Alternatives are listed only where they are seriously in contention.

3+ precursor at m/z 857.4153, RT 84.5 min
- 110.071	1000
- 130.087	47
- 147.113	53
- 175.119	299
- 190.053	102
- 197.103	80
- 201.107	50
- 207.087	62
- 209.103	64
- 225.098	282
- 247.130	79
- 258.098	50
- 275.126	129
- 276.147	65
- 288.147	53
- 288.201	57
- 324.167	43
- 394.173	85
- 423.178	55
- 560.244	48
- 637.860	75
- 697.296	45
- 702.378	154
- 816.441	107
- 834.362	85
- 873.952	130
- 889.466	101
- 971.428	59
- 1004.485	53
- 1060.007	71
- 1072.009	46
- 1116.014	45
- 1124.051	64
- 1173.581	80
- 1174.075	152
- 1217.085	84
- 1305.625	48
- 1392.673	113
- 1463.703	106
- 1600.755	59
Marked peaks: {"175.119": "y1", "637.860": "y11(2+)", "702.378": "y12(2+)", "816.441": "y14(2+)", "873.952": "y15(2+)", "1060.007": "y19(2+)", "1124.051": "y20(2+)", "1173.581": "y21(2+)", "1217.085": "y22(2+)", "225.098": "b2", "324.167": "b3", "207.087": "b2-H2O", "197.103": "a2", "110.071": "immonium H", "1174.075": "y21(2+) 13C"}
Peptide: HSVQGEADDLDEARELTLSTIDR - strong, 90%
Modifications: none | Intensity explained: 61% | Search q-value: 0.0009 | Termini: one end was not made by the enzyme | Order not shown by the fragments: G5-D8, L10-D11, A13-D22

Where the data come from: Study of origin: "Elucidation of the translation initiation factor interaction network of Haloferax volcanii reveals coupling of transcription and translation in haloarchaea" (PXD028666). Sampled organism(s): Haloferax volcanii. Sample conditions: material: cytoplasmic extract, nickel affinity eluate; extract: His6-tag co-affinity isolation, tryptic digest. Enzymatic digestion was performed using trypsin. The fragmentation method was HCD, and the measurements were made on LTQ Orbitrap Velos.